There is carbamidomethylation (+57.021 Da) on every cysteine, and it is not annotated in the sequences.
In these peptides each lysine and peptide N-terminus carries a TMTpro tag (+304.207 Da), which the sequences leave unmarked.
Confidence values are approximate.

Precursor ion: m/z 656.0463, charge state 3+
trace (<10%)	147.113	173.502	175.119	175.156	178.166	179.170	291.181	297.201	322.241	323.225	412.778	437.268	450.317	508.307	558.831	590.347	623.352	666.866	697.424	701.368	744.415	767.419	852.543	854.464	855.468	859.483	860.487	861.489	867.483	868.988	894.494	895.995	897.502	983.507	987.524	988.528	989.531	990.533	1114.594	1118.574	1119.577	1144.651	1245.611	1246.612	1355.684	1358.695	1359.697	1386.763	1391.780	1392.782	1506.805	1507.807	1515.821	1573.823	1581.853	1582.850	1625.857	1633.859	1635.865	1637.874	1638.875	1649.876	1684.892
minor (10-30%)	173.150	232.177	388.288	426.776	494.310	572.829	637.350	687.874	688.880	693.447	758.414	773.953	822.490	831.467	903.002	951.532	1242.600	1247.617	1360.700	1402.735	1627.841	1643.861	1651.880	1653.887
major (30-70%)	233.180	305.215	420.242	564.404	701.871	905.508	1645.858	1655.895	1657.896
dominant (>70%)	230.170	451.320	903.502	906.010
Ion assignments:
- 451.320: y1+ +K
- 564.404: y2+ +I
- 693.447: y3+ +E
- 822.490: y4+ +E
- 951.532: y5+ +E
- 1114.594: y6+ +Y
- 773.953: y7++ +K
- 420.242: b1+ +D
- 852.543: b2+ +K
- 426.776: b2++
- 508.307: b3++ +Y
- 1144.651: b4+ +E
- 572.829: b4++
- 637.350: b5++ +E
- 1402.735: b6+ +E
- 701.871: b6++
- 1515.821: b7+ +I
- 758.414: b7++
- 854.464: internal KYEE
- 305.215: tag ion
Best candidate: DKYEEEIK 99%
Chemical formula: C70[13C]21H147N13[15N]6O27 | Calculated monoisotopic mass: 1965.1240 Da | Error: -3.5 ppm | Order not fixed by the main ion series: none

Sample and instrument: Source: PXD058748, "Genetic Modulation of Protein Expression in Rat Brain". Origin (species): Rattus norvegicus. Sample details: material: whole brain. Cleaved with trypsin. Mass spectrometer: Orbitrap Fusion. Fragmentation method: HCD.